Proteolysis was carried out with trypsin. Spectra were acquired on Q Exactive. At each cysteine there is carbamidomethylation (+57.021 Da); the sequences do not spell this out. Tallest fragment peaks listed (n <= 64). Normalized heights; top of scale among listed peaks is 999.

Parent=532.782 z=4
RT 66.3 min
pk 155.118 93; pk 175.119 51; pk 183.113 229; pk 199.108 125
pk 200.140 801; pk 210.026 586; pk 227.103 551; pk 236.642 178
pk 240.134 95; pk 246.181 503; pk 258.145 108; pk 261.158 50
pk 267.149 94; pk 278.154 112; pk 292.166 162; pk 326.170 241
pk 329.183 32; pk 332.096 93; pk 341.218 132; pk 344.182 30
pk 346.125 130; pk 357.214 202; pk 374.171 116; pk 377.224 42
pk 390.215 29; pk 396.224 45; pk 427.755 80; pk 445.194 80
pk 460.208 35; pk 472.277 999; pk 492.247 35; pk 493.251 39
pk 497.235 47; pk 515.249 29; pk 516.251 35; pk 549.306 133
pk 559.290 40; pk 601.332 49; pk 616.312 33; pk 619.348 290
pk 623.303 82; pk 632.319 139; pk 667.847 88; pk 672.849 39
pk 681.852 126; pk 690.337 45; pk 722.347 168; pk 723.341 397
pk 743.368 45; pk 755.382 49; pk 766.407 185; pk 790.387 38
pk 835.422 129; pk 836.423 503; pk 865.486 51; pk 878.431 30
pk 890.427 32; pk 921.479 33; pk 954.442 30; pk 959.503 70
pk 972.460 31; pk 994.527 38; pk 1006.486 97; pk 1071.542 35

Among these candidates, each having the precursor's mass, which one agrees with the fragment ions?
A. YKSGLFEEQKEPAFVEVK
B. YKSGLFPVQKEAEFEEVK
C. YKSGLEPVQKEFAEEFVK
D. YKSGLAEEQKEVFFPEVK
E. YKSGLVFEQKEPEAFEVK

Best fit: D
b and y ions matched: 4 for A, 4 for B, 4 for C, 14 for D and 3 for E.

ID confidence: strong, 90%
Ions assigned: y4 2+ (236.642); SGL-H2O internal (240.134); y2 (246.181); SGL internal (258.145); b2 (292.166); PEV internal (326.170); SGLA internal (329.183); y3-H2O (357.214); FPE internal (374.171); y4 (472.277); EEQK internal (515.249); b5 (549.306); b10-NH3 2+ (559.290); y5-H2O (601.332); y5 (619.348); b11-H2O 2+ (623.303); b11 2+ (632.319); b12-H2O 2+ (672.849); b12 2+ (681.852); b13 2+ (755.382); y6 (766.407); y7 (865.486); b8 (878.431); y8 (994.527); b9 (1006.486)
Probably mixed in: NLITEDVMK/2 at m/z 531.78, with y2 (278.154); b3 (341.218); y3 (377.224); y4 (492.247); y7 (835.422)